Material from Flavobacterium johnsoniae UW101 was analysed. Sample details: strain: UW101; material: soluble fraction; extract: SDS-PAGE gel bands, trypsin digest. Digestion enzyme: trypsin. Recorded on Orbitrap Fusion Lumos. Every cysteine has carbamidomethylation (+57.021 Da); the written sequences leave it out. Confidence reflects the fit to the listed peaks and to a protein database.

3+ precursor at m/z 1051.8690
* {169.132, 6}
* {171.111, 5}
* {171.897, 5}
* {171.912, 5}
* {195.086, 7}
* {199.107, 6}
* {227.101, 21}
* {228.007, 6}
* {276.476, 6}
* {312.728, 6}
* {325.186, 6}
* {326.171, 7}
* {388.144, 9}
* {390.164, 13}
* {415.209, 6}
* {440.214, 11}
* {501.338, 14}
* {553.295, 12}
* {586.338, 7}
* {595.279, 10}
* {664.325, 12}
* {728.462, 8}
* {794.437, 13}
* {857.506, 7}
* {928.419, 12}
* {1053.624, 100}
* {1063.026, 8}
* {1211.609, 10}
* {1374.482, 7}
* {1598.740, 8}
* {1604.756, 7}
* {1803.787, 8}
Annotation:
y5: 501.338
y7: 728.462
y8: 857.506
y10: 1053.624
b2: 195.086
b6: 595.279
b9: 928.419
b12: 1211.609
b16: 1598.740
internal-LG: 171.111
internal-PE-CO: 199.107
internal-PE: 227.101
internal-PVE: 326.171
internal-SGQD: 388.144
internal-PEY: 390.164
internal-PVEN: 440.214
internal-PVENI: 553.295
Peptide call: GHATDLSVM(ox)LGLSGQDPEYIPVENIAGIIK
Est. probability: 90%
Elemental formula: C139H225N35O46S | Monoisotopic mass: 3152.6064 Da | Precursor mass error: -6.7 ppm | Matched intensity: 70% | Protein's organism: Flavobacterium johnsoniae | Neutral mass: 3152.585 Da